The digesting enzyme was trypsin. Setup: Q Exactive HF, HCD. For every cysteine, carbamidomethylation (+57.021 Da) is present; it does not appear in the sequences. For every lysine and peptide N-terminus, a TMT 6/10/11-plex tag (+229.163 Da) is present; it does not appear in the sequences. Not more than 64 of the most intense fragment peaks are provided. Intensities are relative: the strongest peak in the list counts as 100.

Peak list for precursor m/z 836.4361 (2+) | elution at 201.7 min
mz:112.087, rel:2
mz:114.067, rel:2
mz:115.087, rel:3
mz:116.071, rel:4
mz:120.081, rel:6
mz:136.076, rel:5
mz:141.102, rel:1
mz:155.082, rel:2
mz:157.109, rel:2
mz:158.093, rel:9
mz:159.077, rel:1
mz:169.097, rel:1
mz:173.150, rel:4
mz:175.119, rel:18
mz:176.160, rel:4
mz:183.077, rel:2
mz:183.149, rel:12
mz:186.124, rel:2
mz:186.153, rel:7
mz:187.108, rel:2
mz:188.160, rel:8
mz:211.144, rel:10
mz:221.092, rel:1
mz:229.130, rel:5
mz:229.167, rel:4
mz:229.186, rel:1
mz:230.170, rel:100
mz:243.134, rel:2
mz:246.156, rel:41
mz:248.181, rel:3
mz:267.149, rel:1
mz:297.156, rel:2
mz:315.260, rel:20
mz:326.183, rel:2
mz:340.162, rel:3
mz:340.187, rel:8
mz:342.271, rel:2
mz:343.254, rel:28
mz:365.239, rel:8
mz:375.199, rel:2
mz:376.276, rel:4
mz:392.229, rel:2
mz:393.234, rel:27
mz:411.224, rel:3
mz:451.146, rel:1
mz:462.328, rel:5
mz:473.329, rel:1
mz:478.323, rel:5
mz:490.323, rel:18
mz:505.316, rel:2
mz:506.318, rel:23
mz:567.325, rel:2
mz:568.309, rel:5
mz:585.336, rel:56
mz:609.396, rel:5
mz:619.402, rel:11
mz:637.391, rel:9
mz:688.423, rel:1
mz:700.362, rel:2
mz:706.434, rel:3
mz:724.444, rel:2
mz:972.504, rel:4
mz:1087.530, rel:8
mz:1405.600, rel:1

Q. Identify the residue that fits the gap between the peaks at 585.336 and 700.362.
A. The separation is 115.026, consistent with aspartate (D) at residue mass 115.027.

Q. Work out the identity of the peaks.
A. 175.12 = y1; 246.16 = y2; 375.20 = y3; 585.34 = y5; 700.36 = y6; 343.25 = b1; 490.32 = b2; 637.39 = b3; 972.50 = b6; 1087.53 = b7; 157.11 = y1-H2O; 158.09 = y1-NH3; 229.13 = y2-NH3; 567.33 = y5-H2O; 568.31 = y5-NH3; 315.26 = a1; 462.33 = a2; 609.40 = a3; 183.15 = int(PL-CO); 211.14 = int(PL); 221.09 = int(YG); 243.13 = int(LE); 340.19 = int(PLE); 411.22 = int(PLEA); 451.15 = int(YGDD); 112.09 = imm R-NH3; 120.08 = imm F; 136.08 = imm Y; 230.17 = whole tag

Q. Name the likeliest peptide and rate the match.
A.
- IFFYGDDPLEAR (99%)

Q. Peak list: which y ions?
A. y1, y2, y3, y5 and y6.

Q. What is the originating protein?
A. Peptidase M16 (EMIHUDRAFT_113643, R1F8N9), residues 343 to 354 (other genes whose proteins hold it: 1).

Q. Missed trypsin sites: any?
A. No.

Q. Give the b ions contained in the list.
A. b1, b2, b3, b6 and b7.